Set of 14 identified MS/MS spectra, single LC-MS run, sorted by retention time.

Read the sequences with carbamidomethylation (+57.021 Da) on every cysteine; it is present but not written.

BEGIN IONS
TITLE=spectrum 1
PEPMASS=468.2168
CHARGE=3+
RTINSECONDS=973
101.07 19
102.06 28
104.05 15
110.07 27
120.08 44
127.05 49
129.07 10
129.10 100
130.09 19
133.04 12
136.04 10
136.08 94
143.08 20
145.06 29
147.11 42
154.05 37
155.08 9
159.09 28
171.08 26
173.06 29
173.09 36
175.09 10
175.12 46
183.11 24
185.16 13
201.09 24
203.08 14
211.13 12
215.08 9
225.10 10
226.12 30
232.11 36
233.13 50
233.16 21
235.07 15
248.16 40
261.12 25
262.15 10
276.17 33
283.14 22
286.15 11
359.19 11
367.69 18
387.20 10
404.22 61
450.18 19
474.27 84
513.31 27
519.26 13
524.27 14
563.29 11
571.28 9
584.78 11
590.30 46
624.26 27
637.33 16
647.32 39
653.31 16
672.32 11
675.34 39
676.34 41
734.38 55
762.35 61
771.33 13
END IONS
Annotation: y1 at 147.11, y2 at 248.16, y4 at 524.27, y5 at 653.31, b2 at 203.08, y1-H2O at 129.10, y1-NH3 at 130.09, y3-H2O at 359.19, a2 at 175.09, immonium E at 102.06, immonium M at 104.05, immonium F at 120.08
ID: AMM[+15.9949]SANKEFETK
Confidence: probable
Next best: nothing close
Molecular formula: C58H95N15O21S2; Error: +1.2 ppm; Protein: Myosin heavy chain, striated muscle-like isoform X1 (LOC116299520, A0A6P8IE54); Neutral mass: 1401.629 Da

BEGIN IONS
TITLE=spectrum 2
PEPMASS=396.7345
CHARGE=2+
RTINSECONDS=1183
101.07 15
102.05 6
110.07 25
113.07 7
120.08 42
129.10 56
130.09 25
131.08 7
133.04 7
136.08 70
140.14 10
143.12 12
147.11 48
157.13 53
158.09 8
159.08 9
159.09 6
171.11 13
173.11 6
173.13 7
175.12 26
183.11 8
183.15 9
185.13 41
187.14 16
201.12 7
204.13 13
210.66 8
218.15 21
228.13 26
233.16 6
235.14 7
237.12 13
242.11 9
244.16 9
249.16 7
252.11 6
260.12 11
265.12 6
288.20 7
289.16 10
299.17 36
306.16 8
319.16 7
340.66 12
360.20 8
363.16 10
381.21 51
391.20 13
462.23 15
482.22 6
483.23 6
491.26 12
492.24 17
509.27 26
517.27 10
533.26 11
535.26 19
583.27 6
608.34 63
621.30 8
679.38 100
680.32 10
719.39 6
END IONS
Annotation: y1 at 147.11, y2 at 218.15, y3 at 381.21, y4 at 509.27, y5 at 608.34, y6 at 679.38, b2 at 185.13, y1-H2O at 129.10, y1-NH3 at 130.09, y2-NH3 at 201.12, y4-H2O at 491.26, y4-NH3 at 492.24, a2 at 157.13, AV-CO internal at 143.12, AV internal at 171.11, VQ internal at 228.13, AVQ internal at 299.17, QYA internal at 363.16, VQY internal at 391.20, AVQY internal at 462.23, immonium Q at 101.07, immonium Y at 136.08
ID: IAVQYAK
Confidence: probable
Next best: nothing close
Molecular formula: C37H61N9O10; Error: +0.4 ppm; Neutral mass: 791.454 Da

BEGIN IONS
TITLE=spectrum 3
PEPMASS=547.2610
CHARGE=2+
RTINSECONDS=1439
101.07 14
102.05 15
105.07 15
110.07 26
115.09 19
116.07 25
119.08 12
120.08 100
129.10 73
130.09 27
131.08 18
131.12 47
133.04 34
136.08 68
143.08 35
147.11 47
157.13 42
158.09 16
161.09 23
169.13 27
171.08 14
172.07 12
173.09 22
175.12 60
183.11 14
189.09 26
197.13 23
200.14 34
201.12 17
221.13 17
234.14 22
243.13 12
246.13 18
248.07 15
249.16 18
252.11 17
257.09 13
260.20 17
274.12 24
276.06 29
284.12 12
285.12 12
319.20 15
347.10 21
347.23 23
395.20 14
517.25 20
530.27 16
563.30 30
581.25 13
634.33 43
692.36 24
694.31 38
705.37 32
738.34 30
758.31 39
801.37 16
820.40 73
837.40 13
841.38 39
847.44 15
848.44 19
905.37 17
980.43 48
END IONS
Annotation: y1 at 147.11, y2 at 234.14, y3 at 347.23, y5 at 563.30, y6 at 634.33, y7 at 705.37, y8 at 820.40, y9 at 980.43, b2 at 274.12, y1-H2O at 129.10, y1-NH3 at 130.09, a2 at 246.13, CDA internal at 347.10, immonium E at 102.05, immonium C(cam) at 133.04
ID: ICDAASELSK
Confidence: confident
Next best: nothing close
Molecular formula: C44H76N12O18S; Error: -4.3 ppm; Protein: Importin-5-like (LOC116307197, A0A6P8J111); Neutral mass: 1092.507 Da

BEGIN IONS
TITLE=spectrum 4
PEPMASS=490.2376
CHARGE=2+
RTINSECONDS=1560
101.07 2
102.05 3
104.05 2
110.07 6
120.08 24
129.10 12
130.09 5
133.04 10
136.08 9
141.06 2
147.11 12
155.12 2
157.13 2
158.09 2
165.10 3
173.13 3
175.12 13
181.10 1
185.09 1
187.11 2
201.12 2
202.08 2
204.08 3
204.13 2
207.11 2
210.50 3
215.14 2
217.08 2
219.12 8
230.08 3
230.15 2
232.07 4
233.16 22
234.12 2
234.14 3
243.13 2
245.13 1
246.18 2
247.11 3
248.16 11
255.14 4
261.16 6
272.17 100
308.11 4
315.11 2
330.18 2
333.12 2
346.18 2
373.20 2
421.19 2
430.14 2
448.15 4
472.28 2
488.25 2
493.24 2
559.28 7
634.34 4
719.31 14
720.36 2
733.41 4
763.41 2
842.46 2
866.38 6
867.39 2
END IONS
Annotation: y1 at 175.12, y2 at 272.17, y4 at 488.25, y5 at 559.28, y6 at 719.31, y7 at 866.38, b2 at 261.16, b3 at 421.19, y1-NH3 at 158.09, y2-NH3 at 255.14, a2 at 233.16, CA-CO internal at 204.08, TD internal at 217.08, CA internal at 232.07, FC internal at 308.11, CAT-H2O internal at 315.11, CAT internal at 333.12, CATD internal at 448.15, immonium F at 120.08, immonium C(cam) at 133.04
ID: IFCATDPR
Confidence: confident
Next best: nothing close
Molecular formula: C42H66N12O13S; Error: +1.4 ppm; Protein: G protein-coupled receptor kinase (LOC116288429, A0A6P8H432); Neutral mass: 978.461 Da

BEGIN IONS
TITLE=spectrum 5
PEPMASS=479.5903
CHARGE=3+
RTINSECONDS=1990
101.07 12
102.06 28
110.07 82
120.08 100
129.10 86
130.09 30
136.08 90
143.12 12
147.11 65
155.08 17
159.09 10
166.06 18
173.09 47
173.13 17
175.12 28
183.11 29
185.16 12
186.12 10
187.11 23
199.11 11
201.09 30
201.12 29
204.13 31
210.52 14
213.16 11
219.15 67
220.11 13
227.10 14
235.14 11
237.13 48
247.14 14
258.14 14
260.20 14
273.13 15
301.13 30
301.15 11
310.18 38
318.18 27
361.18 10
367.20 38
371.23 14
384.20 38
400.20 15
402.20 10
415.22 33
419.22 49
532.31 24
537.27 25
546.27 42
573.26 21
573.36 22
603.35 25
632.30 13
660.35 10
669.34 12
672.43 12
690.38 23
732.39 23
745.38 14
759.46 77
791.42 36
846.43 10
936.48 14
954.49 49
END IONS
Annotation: y1 at 147.11, y2 at 204.13, y3 at 318.18, y4 at 419.22, y5 at 532.31, y7 at 690.38, y8 at 791.42, y9 at 954.49, y10(2+) at 546.27, y12(2+) at 669.34, b2 at 247.14, y1-H2O at 129.10, y1-NH3 at 130.09, y2-H2O at 186.12, y2-NH3 at 187.11, y3-NH3 at 301.15, y4-NH3 at 402.20, y5-NH3(2+) at 258.14, y9-H2O at 936.48, y10-H2O(2+) at 537.27, a2 at 219.15, VH internal at 237.13, HY-CO internal at 273.13, HY internal at 301.13, FVH internal at 384.20, VHY internal at 400.20, immonium H at 110.07, immonium F at 120.08, immonium Y at 136.08
ID: VFVHYTGTLTNGK
Confidence: confident
Next best: nothing close
Molecular formula: C66H101N17O19; Error: +2.2 ppm; Protein: peptidylprolyl isomerase (LOC116296133, A0A6P8HX91); Neutral mass: 1435.749 Da

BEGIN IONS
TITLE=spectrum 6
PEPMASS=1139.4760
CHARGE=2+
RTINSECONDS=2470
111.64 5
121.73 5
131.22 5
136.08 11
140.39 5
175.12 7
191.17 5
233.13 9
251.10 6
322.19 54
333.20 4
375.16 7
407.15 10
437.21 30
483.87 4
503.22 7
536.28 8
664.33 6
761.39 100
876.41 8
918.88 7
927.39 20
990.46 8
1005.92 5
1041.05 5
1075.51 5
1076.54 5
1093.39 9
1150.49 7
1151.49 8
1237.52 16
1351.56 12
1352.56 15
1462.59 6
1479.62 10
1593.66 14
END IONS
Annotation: y1 at 175.12, y2 at 322.19, y3 at 437.21, y4 at 536.28, y5 at 664.33, y6 at 761.39, y7 at 876.41, y8 at 990.46, y9 at 1150.49, y10 at 1237.52, y11 at 1351.56, y12 at 1479.62, y13 at 1593.66, b2 at 251.10, y12-NH3 at 1462.59, y15-NH3(2+) at 918.88, y17-NH3(2+) at 1005.92, b4-H2O at 407.15, PYN internal at 375.16, PYNQ internal at 503.22, immonium Y at 136.08, y9 iso1 at 1151.49, y11 iso1 at 1352.56
ID: YSSSPYNQNSCNDPQVDFR
Confidence: confident
Next best: nothing close
Molecular formula: C95H136N28O36S; Error: -0.8 ppm; Protein: Amine oxidase (LOC116308551, A0A6P8J5B0); Neutral mass: 2276.937 Da

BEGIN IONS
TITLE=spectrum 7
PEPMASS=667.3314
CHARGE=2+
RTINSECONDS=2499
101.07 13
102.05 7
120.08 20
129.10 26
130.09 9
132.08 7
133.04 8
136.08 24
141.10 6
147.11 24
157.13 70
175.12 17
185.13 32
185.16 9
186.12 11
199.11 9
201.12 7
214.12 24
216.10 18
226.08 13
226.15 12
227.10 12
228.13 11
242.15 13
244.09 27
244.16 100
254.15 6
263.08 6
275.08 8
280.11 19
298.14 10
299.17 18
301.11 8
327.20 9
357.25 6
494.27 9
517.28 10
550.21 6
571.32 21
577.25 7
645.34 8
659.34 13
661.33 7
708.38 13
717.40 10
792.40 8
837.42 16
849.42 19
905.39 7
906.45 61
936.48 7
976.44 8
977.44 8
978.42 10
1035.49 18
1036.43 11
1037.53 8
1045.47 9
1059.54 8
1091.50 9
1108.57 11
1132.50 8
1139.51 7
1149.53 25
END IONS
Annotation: y1 at 147.11, y2 at 244.16, y3 at 357.25, y4 at 517.28, y5 at 645.34, y6 at 792.40, y7 at 849.42, y8 at 906.45, y9 at 1035.49, y10 at 1149.53, b2 at 185.13, b3 at 299.17, y1-H2O at 129.10, y1-NH3 at 130.09, y2-H2O at 226.15, y10-NH3 at 1132.50, a2 at 157.13, NE-CO internal at 216.10, NE-H2O internal at 226.08, LN internal at 228.13, NE internal at 244.09, NEG internal at 301.11, immonium Q at 101.07, immonium E at 102.05, immonium F at 120.08, immonium C(cam) at 133.04
ID: ALNEGGFQCIPK
Confidence: confident
Next best: nothing close
Molecular formula: C58H92N16O18S; Error: -1.0 ppm; Protein: Electron transfer flavoprotein-ubiquinone oxidoreductase (LOC116286884, A0A6P8H0X8); Neutral mass: 1332.648 Da

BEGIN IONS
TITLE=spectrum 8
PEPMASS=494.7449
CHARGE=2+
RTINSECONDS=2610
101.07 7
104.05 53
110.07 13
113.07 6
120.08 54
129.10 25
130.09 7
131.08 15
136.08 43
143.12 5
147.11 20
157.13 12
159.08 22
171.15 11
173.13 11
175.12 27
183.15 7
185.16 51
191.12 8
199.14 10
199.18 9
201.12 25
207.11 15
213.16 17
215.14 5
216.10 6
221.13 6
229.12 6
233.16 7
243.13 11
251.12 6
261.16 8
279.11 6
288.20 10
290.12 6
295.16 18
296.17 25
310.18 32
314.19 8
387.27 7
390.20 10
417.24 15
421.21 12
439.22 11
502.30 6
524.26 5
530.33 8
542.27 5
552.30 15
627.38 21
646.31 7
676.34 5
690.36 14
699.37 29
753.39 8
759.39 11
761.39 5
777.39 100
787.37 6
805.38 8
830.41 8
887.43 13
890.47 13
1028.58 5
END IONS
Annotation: y1 at 147.11, y2 at 310.18, y3 at 439.22, y4 at 552.30, y5 at 699.37, y6 at 830.41, y7 at 887.43, b2 at 159.08, b3 at 290.12, y1-H2O at 129.10, y1-NH3 at 130.09, y3-H2O at 421.21, a2 at 131.08, FIE internal at 390.20, immonium M at 104.05, immonium F at 120.08, immonium Y at 136.08
ID: TGMFIEYK
Confidence: confident
Next best: nothing close
Molecular formula: C46H69N9O13S; Error: +1.7 ppm; Protein: Vacuolar protein sorting-associated protein 13A-like (LOC116294988, A0A6P8HSY8); Neutral mass: 987.475 Da

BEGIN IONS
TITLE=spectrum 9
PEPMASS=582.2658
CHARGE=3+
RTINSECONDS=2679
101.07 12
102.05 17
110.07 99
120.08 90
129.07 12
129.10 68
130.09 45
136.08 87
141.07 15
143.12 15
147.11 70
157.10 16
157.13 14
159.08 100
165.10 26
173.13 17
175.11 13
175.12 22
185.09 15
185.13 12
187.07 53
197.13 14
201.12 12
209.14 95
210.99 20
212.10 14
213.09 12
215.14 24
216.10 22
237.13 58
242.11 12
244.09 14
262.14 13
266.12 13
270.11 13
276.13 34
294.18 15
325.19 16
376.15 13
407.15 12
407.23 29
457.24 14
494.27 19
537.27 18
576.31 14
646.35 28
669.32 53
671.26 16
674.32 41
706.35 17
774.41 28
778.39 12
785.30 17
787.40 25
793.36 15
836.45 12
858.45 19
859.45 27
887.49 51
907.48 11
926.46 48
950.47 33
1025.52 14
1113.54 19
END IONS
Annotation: y1 at 147.11, y2 at 262.14, y4 at 537.27, y5 at 674.32, y6 at 787.40, y7 at 950.47, y8 at 1113.54, b2 at 187.07, y1-H2O at 129.10, y1-NH3 at 130.09, b3-H2O at 270.11, a2 at 159.08, NEY internal at 407.15, immonium Q at 101.07, immonium E at 102.05, immonium H at 110.07, immonium F at 120.08, immonium Y at 136.08
ID: DATTNEYYLHQFDK
Confidence: confident
Next best: nothing close
Molecular formula: C78H109N19O27; Error: +0.9 ppm; Protein: Neutral and basic amino acid transport protein rBAT-like (LOC116304662, A0A6P8ITS1); Neutral mass: 1743.776 Da

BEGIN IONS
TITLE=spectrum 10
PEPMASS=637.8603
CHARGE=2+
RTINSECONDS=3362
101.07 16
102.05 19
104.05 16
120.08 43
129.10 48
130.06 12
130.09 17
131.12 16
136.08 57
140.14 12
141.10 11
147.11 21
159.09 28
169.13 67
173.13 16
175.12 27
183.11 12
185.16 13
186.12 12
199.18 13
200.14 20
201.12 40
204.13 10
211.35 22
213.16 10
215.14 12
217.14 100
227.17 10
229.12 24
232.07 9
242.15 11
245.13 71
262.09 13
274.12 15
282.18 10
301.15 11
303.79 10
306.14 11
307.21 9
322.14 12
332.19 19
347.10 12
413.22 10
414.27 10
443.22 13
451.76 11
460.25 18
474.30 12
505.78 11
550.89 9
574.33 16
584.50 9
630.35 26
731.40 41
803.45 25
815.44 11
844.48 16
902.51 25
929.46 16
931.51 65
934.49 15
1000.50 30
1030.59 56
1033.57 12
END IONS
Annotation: y1 at 147.11, y2 at 204.13, y4 at 332.19, y5 at 460.25, y7 at 630.35, y8 at 731.40, y9 at 844.48, y10 at 931.51, y11 at 1030.59, b2 at 245.13, y1-H2O at 129.10, y1-NH3 at 130.09, y2-H2O at 186.12, y5-NH3 at 443.22, b4-H2O at 413.22, a2 at 217.14, immonium Q at 101.07, immonium M at 104.05
ID: LMVSLTGLQGAGK
Confidence: confident
Next best: nothing close
Molecular formula: C55H99N15O17S; Error: -0.3 ppm; Protein: Very long-chain specific acyl-CoA dehydrogenase, mitochondrial (LOC116295518, A0A6P8HV19); Neutral mass: 1273.706 Da

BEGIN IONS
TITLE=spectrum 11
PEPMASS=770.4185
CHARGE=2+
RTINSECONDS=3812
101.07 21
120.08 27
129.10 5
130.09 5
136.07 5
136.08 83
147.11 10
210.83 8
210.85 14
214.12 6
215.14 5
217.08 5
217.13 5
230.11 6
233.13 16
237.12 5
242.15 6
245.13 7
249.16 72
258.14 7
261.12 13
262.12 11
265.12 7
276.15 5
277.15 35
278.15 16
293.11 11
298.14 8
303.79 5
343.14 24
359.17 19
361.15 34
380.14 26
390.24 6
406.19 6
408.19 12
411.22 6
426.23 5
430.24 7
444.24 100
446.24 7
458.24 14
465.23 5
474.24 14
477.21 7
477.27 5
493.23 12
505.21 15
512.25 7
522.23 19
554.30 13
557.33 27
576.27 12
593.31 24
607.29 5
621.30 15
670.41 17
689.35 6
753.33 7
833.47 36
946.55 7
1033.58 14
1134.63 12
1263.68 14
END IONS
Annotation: y1 at 147.11, y2 at 276.15, y4 at 444.24, y5 at 557.33, y6 at 670.41, y7 at 833.47, y8 at 946.55, y9 at 1033.58, y10 at 1134.63, y11 at 1263.68, b2 at 277.15, b3 at 406.19, y1-H2O at 129.10, y1-NH3 at 130.09, y2-H2O at 258.14, y4-H2O at 426.23, b5-H2O at 576.27, b6-H2O at 689.35, a2 at 249.16, YE-CO internal at 265.12, YE internal at 293.11, PAE internal at 298.14, LYI internal at 390.24, LPAE internal at 411.22, TSLY internal at 465.23, SLYI internal at 477.27, immonium Y at 136.08
ID: LYETSLYILPAEK
Confidence: confident
Next best: nothing close
Molecular formula: C73H114N14O22; Error: -0.5 ppm; Protein: Cytoplasmic FMR1-interacting protein (LOC116287220, A0A6P8HAN4); Neutral mass: 1538.822 Da

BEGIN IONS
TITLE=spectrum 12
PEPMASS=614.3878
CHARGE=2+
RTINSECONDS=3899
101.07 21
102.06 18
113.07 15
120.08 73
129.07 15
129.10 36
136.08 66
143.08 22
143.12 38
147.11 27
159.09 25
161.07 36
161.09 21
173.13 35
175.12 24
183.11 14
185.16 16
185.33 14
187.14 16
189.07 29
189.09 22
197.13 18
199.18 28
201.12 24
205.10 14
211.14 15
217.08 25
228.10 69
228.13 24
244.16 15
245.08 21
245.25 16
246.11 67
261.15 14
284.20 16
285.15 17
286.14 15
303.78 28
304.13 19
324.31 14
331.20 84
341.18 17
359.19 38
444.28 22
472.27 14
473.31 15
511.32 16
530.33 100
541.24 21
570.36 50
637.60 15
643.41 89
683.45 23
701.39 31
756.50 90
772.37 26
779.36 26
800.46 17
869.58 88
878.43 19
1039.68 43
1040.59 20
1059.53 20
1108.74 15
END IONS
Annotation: y1 at 147.11, y5 at 473.31, y6 at 530.33, y7 at 643.41, y8 at 756.50, y9 at 869.58, y11 at 1039.68, b2 at 189.09, b3 at 246.11, b4 at 359.19, b5 at 472.27, y1-H2O at 129.10, b3-H2O at 228.10, b4-H2O at 341.18, a2 at 161.09, a4 at 331.20, a5 at 444.28, LGG internal at 228.13, GLI internal at 284.20, LGGG internal at 285.15
ID: STGLIILGGGLVK
Confidence: confident
Next best: nothing close
Molecular formula: C56H102N14O16; Error: +1.0 ppm; Neutral mass: 1226.761 Da

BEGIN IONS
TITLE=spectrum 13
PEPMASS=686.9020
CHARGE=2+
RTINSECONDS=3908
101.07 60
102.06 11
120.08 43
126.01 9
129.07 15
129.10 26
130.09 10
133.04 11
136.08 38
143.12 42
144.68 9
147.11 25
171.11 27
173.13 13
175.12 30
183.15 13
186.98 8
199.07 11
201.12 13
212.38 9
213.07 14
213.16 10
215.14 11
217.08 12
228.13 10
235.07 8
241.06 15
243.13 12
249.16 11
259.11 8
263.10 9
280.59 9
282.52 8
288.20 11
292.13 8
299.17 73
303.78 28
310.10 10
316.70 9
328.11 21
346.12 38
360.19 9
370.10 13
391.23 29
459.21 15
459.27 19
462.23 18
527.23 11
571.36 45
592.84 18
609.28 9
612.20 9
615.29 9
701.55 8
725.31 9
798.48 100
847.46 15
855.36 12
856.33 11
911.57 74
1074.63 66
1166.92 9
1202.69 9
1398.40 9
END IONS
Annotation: y1 at 175.12, y5 at 571.36, y7 at 798.48, y8 at 911.57, y9 at 1074.63, y10 at 1202.69, b2 at 171.11, b3 at 299.17, b4 at 462.23, y7-NH3(2+) at 391.23, y10-H2O(2+) at 592.84, a2 at 143.12, SL-CO internal at 173.13, SL internal at 201.12, LV internal at 213.16, LN internal at 228.13, QY internal at 292.13, immonium Q at 101.07, immonium Y at 136.08
ID: GLQYILNPSLVR
Confidence: confident
Next best: nothing close
Molecular formula: C63H105N17O17; Error: +1.5 ppm; Protein: Regulator of chromosome condensation-like (LOC116295275, A0A6P8HUH7); Neutral mass: 1371.789 Da

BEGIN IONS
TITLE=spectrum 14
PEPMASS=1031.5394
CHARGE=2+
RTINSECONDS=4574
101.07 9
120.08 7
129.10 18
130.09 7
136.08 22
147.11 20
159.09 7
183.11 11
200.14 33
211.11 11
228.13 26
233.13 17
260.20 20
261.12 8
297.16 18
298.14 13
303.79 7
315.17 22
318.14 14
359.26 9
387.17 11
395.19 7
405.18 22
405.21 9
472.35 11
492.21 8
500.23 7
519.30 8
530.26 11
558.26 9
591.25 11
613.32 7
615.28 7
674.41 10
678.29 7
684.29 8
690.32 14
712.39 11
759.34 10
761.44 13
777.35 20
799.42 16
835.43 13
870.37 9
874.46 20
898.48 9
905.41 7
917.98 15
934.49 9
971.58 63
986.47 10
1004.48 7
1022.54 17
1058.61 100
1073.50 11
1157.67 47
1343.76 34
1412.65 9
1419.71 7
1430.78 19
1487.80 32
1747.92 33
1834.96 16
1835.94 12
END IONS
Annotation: y1 at 147.11, y2 at 260.20, y3 at 359.26, y4 at 472.35, y6 at 674.41, y7 at 761.44, y9 at 971.58, y10 at 1058.61, y11 at 1157.67, y12 at 1343.76, y13 at 1430.78, y14 at 1487.80, y16 at 1747.92, y16(2+) at 874.46, y17 at 1834.96, y17(2+) at 917.98, b2 at 228.13, b3 at 315.17, b8 at 905.41, b9 at 1004.48, y1-H2O at 129.10, y1-NH3 at 130.09, b2-NH3 at 211.11, b3-H2O at 297.16, b3-NH3 at 298.14, b4-NH3 at 395.19, b5-NH3 at 558.26, b6-NH3 at 615.28, b9-H2O at 986.47, b10-H2O at 1073.50, a1 at 101.07, a2 at 200.14, parent-H2O(2+) at 1022.54, PY-CO internal at 233.13, PY internal at 261.12, PYG internal at 318.14, SPYG internal at 405.18, PISSD internal at 500.23, PYGSW internal at 591.25, PISSDL internal at 613.32, PYGSWV internal at 690.32, immonium Y at 136.08, immonium W at 159.09
ID: QVSPYGSWVSPISSDLVIK
Confidence: probable
Next best: nothing close
Molecular formula: C95H148N22O29; Error: -6.8 ppm; Protein: Uncharacterized protein LOC116297910 (LOC116297910, A0A6P8I3Q6); Neutral mass: 2061.064 Da

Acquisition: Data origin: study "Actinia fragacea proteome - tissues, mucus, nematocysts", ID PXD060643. Biological source: Actinia fragacea. Sample conditions: material: nematocysts; extract: SDT buffer protein extract, trypsin digest. Proteins were cut into peptides with trypsin. Source instrument: Q Exactive HF.